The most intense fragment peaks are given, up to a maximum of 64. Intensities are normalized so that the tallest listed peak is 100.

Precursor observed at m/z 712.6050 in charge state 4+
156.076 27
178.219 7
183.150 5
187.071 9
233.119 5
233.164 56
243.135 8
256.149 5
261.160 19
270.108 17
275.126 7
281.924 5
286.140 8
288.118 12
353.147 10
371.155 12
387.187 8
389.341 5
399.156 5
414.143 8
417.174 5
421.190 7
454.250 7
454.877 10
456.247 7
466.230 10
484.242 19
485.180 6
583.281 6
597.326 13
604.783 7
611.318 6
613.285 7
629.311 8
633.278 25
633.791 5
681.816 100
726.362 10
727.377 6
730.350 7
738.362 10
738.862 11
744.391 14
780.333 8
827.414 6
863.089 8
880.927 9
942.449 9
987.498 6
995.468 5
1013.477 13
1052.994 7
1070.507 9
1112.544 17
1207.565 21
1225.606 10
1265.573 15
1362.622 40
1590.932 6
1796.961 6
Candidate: IFPGDTILETGEVIPPMKEFPDQHH
ID confidence: fairly confident
Molecular formula: C130H195N31O39S; Calculated monoisotopic mass: 2846.3949 Da; Intensity explained: 66%; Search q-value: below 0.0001; Observed mass: 2846.391 Da; Stretches of unproven order: I1-F2, P3-I7, L8-T10, G11-V13, P16-E19, P21-D22, Q23-H24
Annotated peaks: 156.08 -> y1+, 187.07 -> internal-GE, 233.16 -> a2+, 243.14 -> internal-LE, 261.16 -> b2+, 270.11 -> internal-PGD, 275.13 -> y2-H2O+, 286.14 -> internal-GEV, 288.12 -> internal-ETG, 371.16 -> internal-PGDT, 387.19 -> internal-GDTI, 417.17 -> internal-FPGD, 421.19 -> y3+, 454.25 -> internal-PPMK, 454.88 -> y11+++, 484.24 -> internal-PGDTI, 597.33 -> internal-PGDTIL, 633.28 -> y5+, 681.82 -> y11++, 738.36 -> y12++, 738.86 -> y12++ iso1, 744.39 -> b7+, 780.33 -> y6+, 863.09 -> y23+++, 880.93 -> y15++, 1265.57 -> y10+, 1362.62 -> y11+

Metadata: Derived from Homo sapiens. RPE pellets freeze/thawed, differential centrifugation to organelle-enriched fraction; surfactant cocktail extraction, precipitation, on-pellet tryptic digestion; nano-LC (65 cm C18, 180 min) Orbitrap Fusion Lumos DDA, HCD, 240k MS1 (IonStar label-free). Sample conditions: material: retinal pigment epithelium, organelle-enriched fraction; clinical group: no AMD (Minnesota Grading System stage 1). Digested with trypsin. The measurements were made on Orbitrap Fusion Lumos.